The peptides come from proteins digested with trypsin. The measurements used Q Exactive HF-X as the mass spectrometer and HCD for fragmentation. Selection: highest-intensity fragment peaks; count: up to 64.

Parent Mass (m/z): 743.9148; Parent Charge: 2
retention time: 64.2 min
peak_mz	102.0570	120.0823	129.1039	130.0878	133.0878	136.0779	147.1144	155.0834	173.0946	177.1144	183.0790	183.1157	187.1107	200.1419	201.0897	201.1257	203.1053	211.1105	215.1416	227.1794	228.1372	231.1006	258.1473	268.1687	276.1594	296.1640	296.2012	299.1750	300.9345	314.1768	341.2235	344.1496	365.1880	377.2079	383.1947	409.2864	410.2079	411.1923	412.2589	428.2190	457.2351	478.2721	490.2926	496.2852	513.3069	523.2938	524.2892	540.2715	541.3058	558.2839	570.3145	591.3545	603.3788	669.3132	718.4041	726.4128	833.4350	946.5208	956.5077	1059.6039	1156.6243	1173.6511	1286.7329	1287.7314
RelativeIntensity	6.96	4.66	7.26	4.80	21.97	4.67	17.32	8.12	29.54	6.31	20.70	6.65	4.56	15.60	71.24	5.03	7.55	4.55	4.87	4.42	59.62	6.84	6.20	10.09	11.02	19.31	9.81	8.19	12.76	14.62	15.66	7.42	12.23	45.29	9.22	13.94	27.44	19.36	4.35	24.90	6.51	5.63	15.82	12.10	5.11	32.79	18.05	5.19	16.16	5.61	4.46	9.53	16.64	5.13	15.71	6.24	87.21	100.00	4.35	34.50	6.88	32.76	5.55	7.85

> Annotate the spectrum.
147.1144 y1, 276.1594 y2, 377.2079 y3, 490.2926 y4, 603.3788 y5, 718.4041 y6, 833.4350 y7, 946.5208 y8, 1059.6039 y9, 1173.6511 y10, 1286.7329 y11, 201.0897 b2, 314.1768 b3, 428.2190 b4, 541.3058 b5, 129.1039 y1-H2O, 130.0878 y1-NH3, 258.1473 y2-H2O, 1156.6243 y10-NH3, 183.0790 b2-H2O, 296.1640 b3-H2O, 410.2079 b4-H2O, 411.1923 b4-NH3, 523.2938 b5-H2O, 102.0570 a1, 173.0946 a2, 513.3069 a5, 200.1419 int LN-CO, 203.1053 int TE-CO, 215.1416 int LT, 227.1794 int LI, 228.1372 int LN, 231.1006 int TE, 299.1750 int ALN, 341.2235 int LNL, 344.1496 int IDD, 412.2589 int ALNL, 457.2351 int LIDD, 1287.7314 y11 iso1

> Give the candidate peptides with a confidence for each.
EALNLIDDLLTEK
ID confidence: very high, 99%
Also possible: nothing close

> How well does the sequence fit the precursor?
Taking 743.9036 as the calculated m/z, the error equals +15.1 ppm.

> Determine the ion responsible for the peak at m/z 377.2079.
Identity of m/z 377.2079: y3 - the last 3 residues (TEK), charge 1+.

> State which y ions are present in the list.
y1, y2, y3, y4, y5, y6, y7, y8, y9, y10 and y11.

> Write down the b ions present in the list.
b2, b3, b4 and b5.